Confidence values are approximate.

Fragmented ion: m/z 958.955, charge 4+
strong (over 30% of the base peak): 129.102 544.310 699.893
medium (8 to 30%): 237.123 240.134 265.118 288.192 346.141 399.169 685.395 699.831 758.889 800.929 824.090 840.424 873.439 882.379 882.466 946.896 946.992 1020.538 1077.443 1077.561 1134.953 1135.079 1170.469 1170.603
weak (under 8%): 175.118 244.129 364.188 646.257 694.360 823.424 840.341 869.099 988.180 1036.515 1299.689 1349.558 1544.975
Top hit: (pyro)-QFSANDKVYTVEKADNFEYSDPVDGSISRNQGLR
Certainty: low, 60%
Other contenders: something else [low, 40%]
Fragment annotation:
mz,ion
175.118,y1
346.141,b3
399.169,b4-H2O
544.310,y10(2+)
646.257,b6
873.439,y16-H2O(2+)

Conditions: Species of origin: Homo sapiens. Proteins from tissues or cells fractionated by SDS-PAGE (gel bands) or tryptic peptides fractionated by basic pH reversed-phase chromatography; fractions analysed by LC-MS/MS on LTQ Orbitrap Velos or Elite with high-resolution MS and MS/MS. Sample details: clinical group: histologically normal; time: adult; material: frontal cortex; extract: basic reversed-phase peptide fractionation; method: basic reversed-phase fractionation, LTQ Orbitrap Elite; fraction: 22. Proteins were cut into peptides with trypsin. Fragmentation was carried out by HCD.